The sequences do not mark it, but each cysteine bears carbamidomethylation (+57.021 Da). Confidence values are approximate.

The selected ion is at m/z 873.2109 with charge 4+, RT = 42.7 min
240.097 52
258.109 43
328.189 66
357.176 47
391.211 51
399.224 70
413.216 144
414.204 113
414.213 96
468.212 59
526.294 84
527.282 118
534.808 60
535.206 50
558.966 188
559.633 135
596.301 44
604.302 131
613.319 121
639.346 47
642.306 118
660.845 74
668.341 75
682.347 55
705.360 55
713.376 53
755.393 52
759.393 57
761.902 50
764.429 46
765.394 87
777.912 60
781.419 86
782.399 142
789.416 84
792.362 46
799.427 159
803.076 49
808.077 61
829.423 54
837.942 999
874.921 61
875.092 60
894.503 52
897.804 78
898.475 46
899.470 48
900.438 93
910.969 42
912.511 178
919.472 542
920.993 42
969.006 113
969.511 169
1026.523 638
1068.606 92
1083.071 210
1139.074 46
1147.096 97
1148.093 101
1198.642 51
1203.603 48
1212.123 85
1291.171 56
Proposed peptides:
- INANLSSVIGVKELDVYPGLSLGLHNFGGHVGGR: 0.90
Mods: none
Molecular formula: C156H249N45O46
Error: -11.0 ppm
Matched intensity: 67%
Bond coverage: 16 of 33
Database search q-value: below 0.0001
Measured neutral mass: 3488.814 Da
Order not shown by the fragments: I1-N4, S7-V8, G10-V11, G19-S21, G23-H25, N26-R34
Assignments: 900.44 y9+; 604.30 y12++ +GLH; 660.85 y13++ +L; 789.42 y16++ +GLS; 837.94 y17++ +P; 558.97 y17+++; 919.47 y18++ +Y; 969.01 y19++ +V; 1026.52 y20++ +D; 1083.07 y21++ +L; 765.39 y22+++ +E; 808.08 y23+++ +K; 897.80 y26+++ +IGV; 413.22 b4+; 526.29 b5+ +L; 613.32 b6+ +S; 799.43 b8+ +SV; 912.51 b9+ +I; 1068.61 b11+ +GV; 829.42 y17-NH3++; 910.97 y18-NH3++; 1139.07 y22-NH3++; 596.30 b6-NH3+; 682.35 b7-H2O+; 781.42 b8-H2O+; 782.40 b8-NH3+; 894.50 b9-H2O+; 969.51 y19++ iso1

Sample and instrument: The sample derives from Flavobacterium sp. F52. The sample: material: whole cells; medium: minimal A medium with glucose. The sample was digested using trypsin. Data acquired on Orbitrap Fusion.